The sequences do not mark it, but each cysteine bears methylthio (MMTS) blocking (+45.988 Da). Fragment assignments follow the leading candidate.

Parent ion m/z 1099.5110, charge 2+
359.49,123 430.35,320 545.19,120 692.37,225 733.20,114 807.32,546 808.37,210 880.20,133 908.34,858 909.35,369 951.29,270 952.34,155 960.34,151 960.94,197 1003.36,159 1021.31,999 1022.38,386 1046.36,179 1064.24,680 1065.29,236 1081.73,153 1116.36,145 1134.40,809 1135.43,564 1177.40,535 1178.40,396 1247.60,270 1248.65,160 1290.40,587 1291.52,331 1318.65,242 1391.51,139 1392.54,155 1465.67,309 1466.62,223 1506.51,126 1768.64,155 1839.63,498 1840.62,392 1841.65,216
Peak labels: y4 = 430.35, y5 = 545.19, y6 = 692.37, b6 = 733.20, y7 = 807.32, y7 M+1 = 808.37, b7 = 880.20, y8 = 908.34, y8 M+1 = 909.35, b8 = 951.29, b8 M+1 = 952.34, y17++ = 960.94, y9-H2O = 1003.36, y9 = 1021.31, y9 M+1 = 1022.38, b9-H2O = 1046.36, b9 = 1064.24, b9 M+1 = 1065.29, y10-H2O = 1116.36, y10 = 1134.40, y10 M+1 = 1135.43, b10 = 1177.40, b10 M+1 = 1178.40, y11 = 1247.60, y11 M+1 = 1248.65, b11 = 1290.40, b11 M+1 = 1291.52, y12 = 1318.65, b12 = 1391.51, y13 = 1465.67, y13 M+1 = 1466.62, b13 = 1506.51, b15 = 1768.64, b16 = 1839.63, b16 M+1 = 1840.62
Proposed peptides:
1. CEPDELFAILLTDFDAPSR, very high
Formula: C97H148N22O32S2
Theoretical neutral mass: 2197.0071 Da
Mass error: +0.1 ppm
Protein: Phosphatidylethanolamine-binding protein (BEMITA_LOCUS6515, A0A9P0AC76)
Residues: 118-136
Species: Bemisia tabaci
Observed mass: 2197.007 Da

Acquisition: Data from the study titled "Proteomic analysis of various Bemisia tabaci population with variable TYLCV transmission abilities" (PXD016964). Taxonomy: Bemisia tabaci. Conditions of this sample: material: whole adult insects; medium: cotton seedlings. Digested with trypsin. The spectra were recorded on LTQ Orbitrap Velos. Fragment masses are of low resolution, good to about 0.5 m/z.